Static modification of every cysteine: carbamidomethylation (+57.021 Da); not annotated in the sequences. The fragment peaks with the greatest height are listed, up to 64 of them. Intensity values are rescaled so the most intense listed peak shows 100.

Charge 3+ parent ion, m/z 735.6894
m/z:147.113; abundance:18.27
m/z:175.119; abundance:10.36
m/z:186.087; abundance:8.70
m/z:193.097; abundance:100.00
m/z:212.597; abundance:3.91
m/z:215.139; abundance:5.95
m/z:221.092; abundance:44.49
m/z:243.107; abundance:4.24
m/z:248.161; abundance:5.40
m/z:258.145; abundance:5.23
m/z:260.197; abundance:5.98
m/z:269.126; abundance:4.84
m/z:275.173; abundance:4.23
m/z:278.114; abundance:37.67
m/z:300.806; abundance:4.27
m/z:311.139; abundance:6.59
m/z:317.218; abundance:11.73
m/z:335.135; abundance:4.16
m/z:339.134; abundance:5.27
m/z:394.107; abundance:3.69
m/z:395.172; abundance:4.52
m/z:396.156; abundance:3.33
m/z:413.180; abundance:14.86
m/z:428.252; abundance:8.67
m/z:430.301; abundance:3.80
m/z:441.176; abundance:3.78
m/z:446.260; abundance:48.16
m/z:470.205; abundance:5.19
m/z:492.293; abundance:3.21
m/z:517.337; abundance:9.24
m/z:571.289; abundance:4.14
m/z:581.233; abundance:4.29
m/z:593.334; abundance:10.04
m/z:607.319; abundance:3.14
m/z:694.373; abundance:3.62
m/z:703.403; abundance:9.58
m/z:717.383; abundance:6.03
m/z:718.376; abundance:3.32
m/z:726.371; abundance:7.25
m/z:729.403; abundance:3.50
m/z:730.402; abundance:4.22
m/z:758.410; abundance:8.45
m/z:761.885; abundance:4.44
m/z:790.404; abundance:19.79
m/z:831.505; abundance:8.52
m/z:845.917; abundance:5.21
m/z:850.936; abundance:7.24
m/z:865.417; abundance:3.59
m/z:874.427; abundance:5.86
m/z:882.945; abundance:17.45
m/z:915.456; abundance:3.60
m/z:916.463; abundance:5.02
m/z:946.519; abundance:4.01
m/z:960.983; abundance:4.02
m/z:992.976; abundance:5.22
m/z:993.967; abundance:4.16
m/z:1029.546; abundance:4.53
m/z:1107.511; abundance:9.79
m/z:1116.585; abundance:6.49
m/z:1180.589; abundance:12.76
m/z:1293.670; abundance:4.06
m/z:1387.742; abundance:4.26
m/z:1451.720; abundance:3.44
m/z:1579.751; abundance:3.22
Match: GYGYGQGAGTLSM[+15.9949]DKGESLGIK, probability 99%
Mods: oxidation on M13; Formula: C94H149N25O34S; Cleavages seen: 16 of 21; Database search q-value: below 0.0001; Protein: Cysteine and glycine-rich protein 1 (Csrp1, P47875); Protein positions: 70-91; Species: Rattus norvegicus; Stretches of unproven order: G1-Y2, G5-Q6, G9-T10, S12-M13, G16-E17
Fragment matches:
m/z:147.113; abundance:18.27; ann:y1
m/z:175.119; abundance:10.36; ann:unassigned
m/z:186.087; abundance:8.70; ann:int GQ
m/z:193.097; abundance:100.00; ann:a2
m/z:212.597; abundance:3.91; ann:unassigned
m/z:215.139; abundance:5.95; ann:int TL
m/z:221.092; abundance:44.49; ann:b2
m/z:243.107; abundance:4.24; ann:int GQG
m/z:248.161; abundance:5.40; ann:unassigned
m/z:258.145; abundance:5.23; ann:int SLG
m/z:260.197; abundance:5.98; ann:y2
m/z:269.126; abundance:4.84; ann:unassigned
m/z:275.173; abundance:4.23; ann:unassigned
m/z:278.114; abundance:37.67; ann:b3
m/z:300.806; abundance:4.27; ann:unassigned
m/z:311.139; abundance:6.59; ann:unassigned
m/z:317.218; abundance:11.73; ann:y3
m/z:335.135; abundance:4.16; ann:unassigned
m/z:339.134; abundance:5.27; ann:unassigned
m/z:394.107; abundance:3.69; ann:unassigned
m/z:395.172; abundance:4.52; ann:unassigned
m/z:396.156; abundance:3.33; ann:unassigned
m/z:413.180; abundance:14.86; ann:a4
m/z:428.252; abundance:8.67; ann:unassigned
m/z:430.301; abundance:3.80; ann:y4
m/z:441.176; abundance:3.78; ann:b4
m/z:446.260; abundance:48.16; ann:unassigned
m/z:470.205; abundance:5.19; ann:unassigned
m/z:492.293; abundance:3.21; ann:unassigned
m/z:517.337; abundance:9.24; ann:y5
m/z:571.289; abundance:4.14; ann:unassigned
m/z:581.233; abundance:4.29; ann:unassigned
m/z:593.334; abundance:10.04; ann:unassigned
m/z:607.319; abundance:3.14; ann:unassigned
m/z:694.373; abundance:3.62; ann:y14-CH4SO++
m/z:703.403; abundance:9.58; ann:y7
m/z:717.383; abundance:6.03; ann:unassigned
m/z:718.376; abundance:3.32; ann:unassigned
m/z:726.371; abundance:7.25; ann:y14++
m/z:729.403; abundance:3.50; ann:unassigned
m/z:730.402; abundance:4.22; ann:unassigned
m/z:758.410; abundance:8.45; ann:unassigned
m/z:761.885; abundance:4.44; ann:y15++
m/z:790.404; abundance:19.79; ann:y16++
m/z:831.505; abundance:8.52; ann:y8
m/z:845.917; abundance:5.21; ann:y17-NH3++
m/z:850.936; abundance:7.24; ann:unassigned
m/z:865.417; abundance:3.59; ann:unassigned
m/z:874.427; abundance:5.86; ann:y18-NH3++
m/z:882.945; abundance:17.45; ann:y18++
m/z:915.456; abundance:3.60; ann:unassigned
m/z:916.463; abundance:5.02; ann:unassigned
m/z:946.519; abundance:4.01; ann:y9
m/z:960.983; abundance:4.02; ann:y20-CH4SO++
m/z:992.976; abundance:5.22; ann:y20++
m/z:993.967; abundance:4.16; ann:unassigned
m/z:1029.546; abundance:4.53; ann:unassigned
m/z:1107.511; abundance:9.79; ann:unassigned
m/z:1116.585; abundance:6.49; ann:y11-CH4SO
m/z:1180.589; abundance:12.76; ann:y11
m/z:1293.670; abundance:4.06; ann:y12
m/z:1387.742; abundance:4.26; ann:y14-CH4SO
m/z:1451.720; abundance:3.44; ann:y14
m/z:1579.751; abundance:3.22; ann:unassigned

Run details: This sample is of Rattus norvegicus origin. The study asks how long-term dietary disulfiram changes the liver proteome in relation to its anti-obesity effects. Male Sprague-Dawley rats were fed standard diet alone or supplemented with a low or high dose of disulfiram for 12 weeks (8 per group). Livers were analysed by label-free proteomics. Recorded for this sample: strain: Sprague-Dawley; material: liver; treatment: disulfiram; dose: 100 mg/kg body weight; medium: standard diet; time: 12 weeks. The peptides result from digestion with trypsin. The spectra come from Q Exactive, and fragmentation was by HCD.